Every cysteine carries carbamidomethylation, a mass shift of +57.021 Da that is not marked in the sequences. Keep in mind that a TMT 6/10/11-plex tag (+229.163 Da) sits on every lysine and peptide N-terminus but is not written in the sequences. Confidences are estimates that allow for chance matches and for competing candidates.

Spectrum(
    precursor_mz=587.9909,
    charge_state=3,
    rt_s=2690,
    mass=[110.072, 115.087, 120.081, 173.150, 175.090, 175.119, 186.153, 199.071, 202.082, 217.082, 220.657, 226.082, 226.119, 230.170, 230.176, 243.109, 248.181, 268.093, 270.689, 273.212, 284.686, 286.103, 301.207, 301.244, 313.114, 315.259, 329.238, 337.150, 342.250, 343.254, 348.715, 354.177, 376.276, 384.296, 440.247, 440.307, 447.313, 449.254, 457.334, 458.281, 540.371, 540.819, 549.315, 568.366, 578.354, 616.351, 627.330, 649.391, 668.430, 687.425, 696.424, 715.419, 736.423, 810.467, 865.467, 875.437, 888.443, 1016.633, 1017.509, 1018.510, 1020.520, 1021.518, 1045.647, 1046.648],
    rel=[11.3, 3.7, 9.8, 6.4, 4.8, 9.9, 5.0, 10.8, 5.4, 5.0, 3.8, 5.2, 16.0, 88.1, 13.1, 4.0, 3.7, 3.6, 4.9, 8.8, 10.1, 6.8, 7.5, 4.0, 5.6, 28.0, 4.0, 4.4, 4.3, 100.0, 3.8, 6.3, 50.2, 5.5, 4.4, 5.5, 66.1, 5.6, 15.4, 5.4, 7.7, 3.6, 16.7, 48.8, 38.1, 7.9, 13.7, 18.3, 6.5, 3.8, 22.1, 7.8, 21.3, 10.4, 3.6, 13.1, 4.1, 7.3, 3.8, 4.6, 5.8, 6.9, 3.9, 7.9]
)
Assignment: IPQQNSESAMAK - 0.99
Modifications: only the fixed ones
Formula: C69[13C]8H130N18[15N]2O24S
Calculated monoisotopic mass: 1760.9497 Da
Error: +0.7 ppm
Share of listed intensity explained: 66%
Bonds covered: 11 of 11
From protein: Polyadenylate-binding protein-interacting protein 1 (PAIP1, Q9H074)
Location: 104-115
Species: Homo sapiens
Observed mass: 1760.951 Da
Order taken from the database: none
Peak assignments: 343.254 = b1; 230.170 = whole tag; 447.313 = y2; 376.276 = y1; 568.366 = b3; 578.354 = y3; 315.259 = a1; 696.424 = b4; 736.423 = y5; 649.391 = y4; 226.119 = int(PQ); 199.071 = int(SE-H2O); 810.467 = b5; 540.371 = a3; 668.430 = a4; 354.177 = int(PQQ); 440.307 = b2; 202.082 = int(NS); 217.082 = int(SE); 243.109 = int(QN); 865.467 = y6

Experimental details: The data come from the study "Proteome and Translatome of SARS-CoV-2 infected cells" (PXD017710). The sample under study is from Homo sapiens. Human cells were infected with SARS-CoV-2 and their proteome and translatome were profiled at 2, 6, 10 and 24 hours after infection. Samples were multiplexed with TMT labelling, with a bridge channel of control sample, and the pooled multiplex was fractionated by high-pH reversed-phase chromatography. Experimental condition: run type: fraction series; material: cells; fraction: 4. Proteins were cut into peptides with trypsin. Acquired on Q Exactive HF with HCD.